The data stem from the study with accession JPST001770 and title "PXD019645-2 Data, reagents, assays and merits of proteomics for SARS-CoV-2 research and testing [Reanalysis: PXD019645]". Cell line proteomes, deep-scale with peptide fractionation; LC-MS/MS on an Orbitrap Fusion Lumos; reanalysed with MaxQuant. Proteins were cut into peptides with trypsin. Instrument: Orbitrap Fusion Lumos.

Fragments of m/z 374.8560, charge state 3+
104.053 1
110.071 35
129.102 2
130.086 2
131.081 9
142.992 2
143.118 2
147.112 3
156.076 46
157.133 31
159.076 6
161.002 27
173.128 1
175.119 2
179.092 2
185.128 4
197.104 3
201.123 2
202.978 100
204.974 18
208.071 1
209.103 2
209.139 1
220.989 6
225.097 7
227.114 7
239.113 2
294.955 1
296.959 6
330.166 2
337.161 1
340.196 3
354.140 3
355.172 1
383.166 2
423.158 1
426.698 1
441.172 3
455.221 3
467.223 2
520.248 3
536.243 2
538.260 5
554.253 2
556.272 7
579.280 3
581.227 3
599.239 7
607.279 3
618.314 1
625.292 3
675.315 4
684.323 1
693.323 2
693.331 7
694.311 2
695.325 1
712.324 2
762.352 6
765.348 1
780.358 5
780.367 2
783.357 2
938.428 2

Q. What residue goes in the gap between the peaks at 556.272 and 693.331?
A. gap=137.059; residue=histidine (H); residue mass=137.059

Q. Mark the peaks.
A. immonium H 110.071; y1 156.076; a2 157.133; b2 185.128; y2-H2O 209.103; y2 227.114; internal-TDL 330.166; y3 340.196; internal-HTD 354.140; internal-SASH 383.166; internal-SHTD 441.172; y4 455.221; internal-HTDL 467.223; y5-H2O 538.260; y5 556.272; y6-H2O 675.315; y6 693.331; y7-H2O 762.352; b8-H2O 765.348; y7 780.367; b8 783.357; y9 938.428

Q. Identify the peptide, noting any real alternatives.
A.
1) ALSASHTDLAH	99%

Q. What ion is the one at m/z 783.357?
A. m/z 783.357 is assigned as b8, that is, the first 8 residues (ALSASHTD), charge 1+.

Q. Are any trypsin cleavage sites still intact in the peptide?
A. None present.

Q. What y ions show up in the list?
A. y1, y2, y3, y4, y5, y6, y7 and y9.